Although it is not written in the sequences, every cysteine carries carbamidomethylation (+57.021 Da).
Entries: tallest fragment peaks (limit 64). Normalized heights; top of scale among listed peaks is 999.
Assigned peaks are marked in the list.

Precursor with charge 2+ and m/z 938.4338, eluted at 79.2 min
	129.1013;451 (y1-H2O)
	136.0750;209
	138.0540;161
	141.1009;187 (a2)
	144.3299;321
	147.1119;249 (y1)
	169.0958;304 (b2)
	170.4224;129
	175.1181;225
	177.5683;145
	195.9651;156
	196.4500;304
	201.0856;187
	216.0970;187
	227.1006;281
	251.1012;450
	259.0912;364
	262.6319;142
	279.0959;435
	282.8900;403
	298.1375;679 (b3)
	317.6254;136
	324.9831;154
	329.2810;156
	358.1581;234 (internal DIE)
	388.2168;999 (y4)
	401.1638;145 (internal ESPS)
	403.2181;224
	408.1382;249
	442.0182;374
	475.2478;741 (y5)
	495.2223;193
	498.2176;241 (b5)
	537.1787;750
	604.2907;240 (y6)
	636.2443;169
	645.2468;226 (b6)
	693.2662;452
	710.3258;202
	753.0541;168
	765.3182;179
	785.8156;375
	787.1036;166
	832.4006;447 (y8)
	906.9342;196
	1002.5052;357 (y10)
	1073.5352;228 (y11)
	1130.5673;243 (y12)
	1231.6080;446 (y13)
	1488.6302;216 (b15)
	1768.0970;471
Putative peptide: APEAEM(+15.99)TGAGIDIESPSGK
Assignment confidence: 0.99
PTMs: oxidation on M6 | Formula: C77H126N20O32S | Precursor error: -2.0 ppm | Intensity explained: 43% | Precursor neutral mass: 1874.853 Da | Residues whose order the peaks leave open: A1-P2, A4-E5, G10-I11, D12-I13, P16-G18

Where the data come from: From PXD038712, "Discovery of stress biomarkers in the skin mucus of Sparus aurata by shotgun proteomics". This one is from Sparus aurata. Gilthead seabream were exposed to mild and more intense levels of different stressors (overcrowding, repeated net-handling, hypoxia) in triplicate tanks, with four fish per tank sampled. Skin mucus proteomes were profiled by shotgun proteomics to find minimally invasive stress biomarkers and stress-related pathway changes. Sample details: material: skin mucus; treatment: repeated net-handling. Protein digestion was performed with trypsin. MS instrument: Q Exactive.